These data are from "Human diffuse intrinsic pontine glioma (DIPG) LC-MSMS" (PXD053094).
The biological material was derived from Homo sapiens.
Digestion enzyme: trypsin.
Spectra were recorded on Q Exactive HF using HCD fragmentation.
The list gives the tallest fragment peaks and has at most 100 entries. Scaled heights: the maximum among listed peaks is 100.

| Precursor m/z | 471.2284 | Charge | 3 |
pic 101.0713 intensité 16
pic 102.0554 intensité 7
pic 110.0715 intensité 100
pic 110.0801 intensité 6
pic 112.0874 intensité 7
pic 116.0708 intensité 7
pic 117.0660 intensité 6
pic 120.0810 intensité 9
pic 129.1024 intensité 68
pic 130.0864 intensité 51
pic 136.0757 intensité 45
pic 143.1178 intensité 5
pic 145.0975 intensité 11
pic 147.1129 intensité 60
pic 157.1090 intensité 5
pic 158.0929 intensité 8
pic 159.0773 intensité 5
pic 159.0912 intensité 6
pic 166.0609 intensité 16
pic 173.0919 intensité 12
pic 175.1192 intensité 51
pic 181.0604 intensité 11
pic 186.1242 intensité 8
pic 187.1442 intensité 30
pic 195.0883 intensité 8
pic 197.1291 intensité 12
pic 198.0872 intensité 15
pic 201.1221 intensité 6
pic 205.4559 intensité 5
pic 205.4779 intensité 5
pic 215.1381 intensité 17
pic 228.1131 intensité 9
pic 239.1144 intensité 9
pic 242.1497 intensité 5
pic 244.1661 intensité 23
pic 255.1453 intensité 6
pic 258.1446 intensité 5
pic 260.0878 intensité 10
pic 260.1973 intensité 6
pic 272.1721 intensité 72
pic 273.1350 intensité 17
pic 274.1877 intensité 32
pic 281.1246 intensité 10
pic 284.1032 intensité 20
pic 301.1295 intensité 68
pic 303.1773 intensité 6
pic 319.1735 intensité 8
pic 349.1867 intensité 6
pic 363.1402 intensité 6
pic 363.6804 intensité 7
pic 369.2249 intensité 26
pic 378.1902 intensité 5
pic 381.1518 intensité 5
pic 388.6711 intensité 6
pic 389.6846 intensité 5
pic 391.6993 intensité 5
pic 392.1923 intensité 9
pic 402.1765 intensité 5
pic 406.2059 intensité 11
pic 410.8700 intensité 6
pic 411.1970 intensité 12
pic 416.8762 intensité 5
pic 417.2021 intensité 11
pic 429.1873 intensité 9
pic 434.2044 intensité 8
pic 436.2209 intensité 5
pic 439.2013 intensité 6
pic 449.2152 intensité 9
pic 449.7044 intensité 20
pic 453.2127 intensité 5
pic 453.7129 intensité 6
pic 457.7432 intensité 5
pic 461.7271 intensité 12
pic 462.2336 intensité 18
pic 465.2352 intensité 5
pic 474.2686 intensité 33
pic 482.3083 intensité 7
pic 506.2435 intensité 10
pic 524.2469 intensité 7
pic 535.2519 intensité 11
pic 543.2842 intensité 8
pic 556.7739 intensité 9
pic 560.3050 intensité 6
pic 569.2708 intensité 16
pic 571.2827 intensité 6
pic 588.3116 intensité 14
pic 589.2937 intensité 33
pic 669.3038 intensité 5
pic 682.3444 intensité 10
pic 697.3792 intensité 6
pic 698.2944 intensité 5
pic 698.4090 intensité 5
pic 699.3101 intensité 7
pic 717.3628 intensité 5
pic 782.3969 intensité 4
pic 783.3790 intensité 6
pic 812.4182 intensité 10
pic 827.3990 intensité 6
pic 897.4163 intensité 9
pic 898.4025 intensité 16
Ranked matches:
- YHTIN(+0.98)GHNAEVR [50%]
- YHTINGHN(+0.98)AEVR [45%]
Taxon: Homo sapiens; Precursor neutral mass: 1410.663 Da
Matched peaks for the first candidate: 102.0554 is immonium E, 110.0715 is immonium H, 112.0874 is immonium R-NH3, 136.0757 is immonium Y, 157.1090 is y1-H2O, 158.0929 is y1-NH3, 175.1192 is y1, 273.1350 is a2, 274.1877 is y2, 301.1295 is b2, 391.6993 is y7^2, 402.1765 is b3, 416.8762 is y11^3, 449.2152 is y8^2, 474.2686 is y4, 571.2827 is y5-NH3, 588.3116 is y5, 669.3038 is b6-H2O, 782.3969 is y7, 897.4163 is y8